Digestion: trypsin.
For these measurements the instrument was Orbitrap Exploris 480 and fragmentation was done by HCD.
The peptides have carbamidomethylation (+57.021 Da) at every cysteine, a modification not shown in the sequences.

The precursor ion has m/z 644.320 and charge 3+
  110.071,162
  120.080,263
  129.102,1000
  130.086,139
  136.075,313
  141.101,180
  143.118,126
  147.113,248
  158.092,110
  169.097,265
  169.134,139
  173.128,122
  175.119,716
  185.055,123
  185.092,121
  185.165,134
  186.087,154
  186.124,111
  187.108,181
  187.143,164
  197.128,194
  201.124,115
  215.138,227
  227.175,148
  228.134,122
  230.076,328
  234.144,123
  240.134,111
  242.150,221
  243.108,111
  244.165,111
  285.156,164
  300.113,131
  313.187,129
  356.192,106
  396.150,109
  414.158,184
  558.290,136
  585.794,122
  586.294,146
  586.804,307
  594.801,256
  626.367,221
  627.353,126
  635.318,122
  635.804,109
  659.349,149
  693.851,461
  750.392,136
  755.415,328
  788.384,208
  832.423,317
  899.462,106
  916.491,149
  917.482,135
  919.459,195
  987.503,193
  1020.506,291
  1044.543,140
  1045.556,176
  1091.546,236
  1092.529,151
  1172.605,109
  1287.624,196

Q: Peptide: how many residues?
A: A total of 18 residues.

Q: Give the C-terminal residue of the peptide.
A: Arginine, written R.

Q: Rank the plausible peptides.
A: DNTTIVN[Deamidated]GAGAKENIQER
Confidence: 0.99

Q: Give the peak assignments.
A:
- 158.092: y_1-NH3
- 175.119: y_1
- 186.087: internal-GAG
- 230.076: b_2
- 356.192: internal-NIQ
- 414.158: b_4-H2O
- 558.290: y_10^2+
- 586.804: y_11^2+
- 635.318: y_12-H2O^2+
- 635.804: y_12-NH3^2+
- 659.349: y_5
- 693.851: y_13^2+
- 750.392: y_14^2+
- 788.384: y_6
- 899.462: y_7-NH3
- 916.491: y_7
- 1044.543: y_9
- 1045.556: y_9 M+1
- 1172.605: y_11
- 1287.624: y_12

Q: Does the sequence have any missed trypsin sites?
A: The enzyme failed to cut after K12, giving a count of 1.